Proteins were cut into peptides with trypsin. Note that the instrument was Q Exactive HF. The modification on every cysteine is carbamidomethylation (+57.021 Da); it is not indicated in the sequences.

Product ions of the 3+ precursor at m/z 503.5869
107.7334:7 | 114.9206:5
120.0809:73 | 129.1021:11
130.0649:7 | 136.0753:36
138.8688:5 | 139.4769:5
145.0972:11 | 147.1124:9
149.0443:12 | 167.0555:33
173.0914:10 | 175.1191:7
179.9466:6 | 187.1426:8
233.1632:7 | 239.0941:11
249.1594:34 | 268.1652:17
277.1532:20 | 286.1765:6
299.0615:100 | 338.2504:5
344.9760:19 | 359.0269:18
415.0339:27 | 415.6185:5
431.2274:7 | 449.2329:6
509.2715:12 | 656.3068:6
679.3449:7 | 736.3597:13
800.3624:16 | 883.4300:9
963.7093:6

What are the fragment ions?
147.1124 y1 +K, 509.2715 y4 +FNT, 656.3068 y5 +M[Oxidation], 800.3624 y7 +GS, 173.0914 b2 +AT, 286.1765 b3 +I, 449.2329 b4 +Y, 129.1021 y1-H2O, 679.3449 y6-CH4SO, 736.3597 y7-CH4SO, 883.4300 y8-CH4SO, 268.1652 b3-H2O, 431.2274 b4-H2O, 145.0972 a2, 120.0809 F immonium, 136.0753 Y immonium

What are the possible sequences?
1. ATIYLFGSM[Oxidation]FNTK: 0.99

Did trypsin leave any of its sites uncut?
There are none.

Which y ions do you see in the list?
y1, y4, y5 and y7.

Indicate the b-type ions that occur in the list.
b2, b3 and b4.

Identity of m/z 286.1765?
The peak at m/z 286.1765 comes from b3, that is, the first 3 residues (ATI), charge 1+.